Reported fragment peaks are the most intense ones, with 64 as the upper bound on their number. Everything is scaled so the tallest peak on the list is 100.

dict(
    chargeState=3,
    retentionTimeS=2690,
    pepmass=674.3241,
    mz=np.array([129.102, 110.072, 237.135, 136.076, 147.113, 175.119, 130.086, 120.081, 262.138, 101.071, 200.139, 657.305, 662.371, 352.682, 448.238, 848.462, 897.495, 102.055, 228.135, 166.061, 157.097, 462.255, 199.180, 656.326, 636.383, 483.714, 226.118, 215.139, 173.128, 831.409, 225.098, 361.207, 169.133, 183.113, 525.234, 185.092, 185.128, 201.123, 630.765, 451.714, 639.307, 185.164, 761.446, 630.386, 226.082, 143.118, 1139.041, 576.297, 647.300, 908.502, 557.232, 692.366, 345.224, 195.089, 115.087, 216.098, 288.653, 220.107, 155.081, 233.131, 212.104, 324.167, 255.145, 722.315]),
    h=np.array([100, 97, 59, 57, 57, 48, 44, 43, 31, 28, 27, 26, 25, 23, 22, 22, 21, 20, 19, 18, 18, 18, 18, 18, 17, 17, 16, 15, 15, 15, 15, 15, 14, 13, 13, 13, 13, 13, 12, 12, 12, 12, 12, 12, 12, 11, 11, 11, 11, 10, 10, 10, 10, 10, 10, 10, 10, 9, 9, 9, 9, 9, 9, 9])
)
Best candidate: RPAHNQM[Oxidation]DM[Oxidation]FVTLSVDK - confident, 99%
Mods: oxidation on M7 and oxidation on M9
Formula: C85H137N25O28S2
Monoisotopic mass: 2019.9506 Da
Share of listed intensity explained: 49%
Protein match: Polyisoprenoid diphosphate/phosphate phosphohydrolase PLPP6 (PLPP6, Q8IY26)
Position in protein: 191-207
Species: Homo sapiens
Precursor neutral mass: 2019.950 Da
Order not fixed by the main ion series: R1-H4, M7-D8, T12-L13
Assigned peaks: 129.102 is y1-H2O, 110.072 is imm H, 237.135 is b2-NH3, 147.113 is y1, 130.086 is y1-NH3, 120.081 is imm F, 262.138 is y2, 101.071 is imm Q, 662.371 is y6, 352.682 is b6++, 448.238 is y4, 462.255 is b4, 483.714 is b8++, 361.207 is y3, 630.765 is b10++, 761.446 is y7, 576.297 is b5, 908.502 is y8, 557.232 is b9++, 288.653 is b5++, 722.315 is b12-NH3++

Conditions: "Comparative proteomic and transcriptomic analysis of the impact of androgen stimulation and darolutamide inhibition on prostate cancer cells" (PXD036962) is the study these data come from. Source organism: Homo sapiens. Sample details: strain: VCaP; material: prostate cancer cell line. For digestion, trypsin was used. Peptides were fragmented with HCD and the spectra were recorded on Q Exactive Plus.